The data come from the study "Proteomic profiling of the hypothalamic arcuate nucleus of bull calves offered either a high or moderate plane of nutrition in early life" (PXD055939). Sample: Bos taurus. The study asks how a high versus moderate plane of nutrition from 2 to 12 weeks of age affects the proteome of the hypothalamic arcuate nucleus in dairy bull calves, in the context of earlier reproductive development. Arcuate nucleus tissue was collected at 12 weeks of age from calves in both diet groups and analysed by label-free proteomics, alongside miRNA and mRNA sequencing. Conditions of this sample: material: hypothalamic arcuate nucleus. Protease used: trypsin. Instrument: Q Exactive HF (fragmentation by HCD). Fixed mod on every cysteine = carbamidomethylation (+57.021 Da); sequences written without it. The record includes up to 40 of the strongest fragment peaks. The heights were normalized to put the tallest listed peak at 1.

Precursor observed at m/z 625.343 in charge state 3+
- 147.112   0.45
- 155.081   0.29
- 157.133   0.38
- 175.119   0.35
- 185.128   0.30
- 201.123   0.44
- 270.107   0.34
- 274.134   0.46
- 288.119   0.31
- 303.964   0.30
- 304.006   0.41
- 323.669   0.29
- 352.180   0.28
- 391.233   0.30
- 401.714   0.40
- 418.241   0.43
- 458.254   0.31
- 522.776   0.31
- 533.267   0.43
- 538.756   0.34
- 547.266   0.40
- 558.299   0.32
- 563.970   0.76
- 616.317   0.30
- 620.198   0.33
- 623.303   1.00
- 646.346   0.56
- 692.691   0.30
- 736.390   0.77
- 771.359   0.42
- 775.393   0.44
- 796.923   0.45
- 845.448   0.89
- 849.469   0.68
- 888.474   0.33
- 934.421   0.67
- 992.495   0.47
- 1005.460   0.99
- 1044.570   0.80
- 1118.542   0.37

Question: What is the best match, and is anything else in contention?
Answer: LAPGSPAHVGVLELDGVSR [firm, 99%]

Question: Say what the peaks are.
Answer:
ion	m/z
a2	157.13
y1	175.12
b2	185.13
y4	418.24
y5	533.27
PGSPAH internal	547.27
y17³⁺	563.97
y6	646.35
y7	775.39
y16²⁺	796.92
y17²⁺	845.45
y8	888.47
y10	1044.57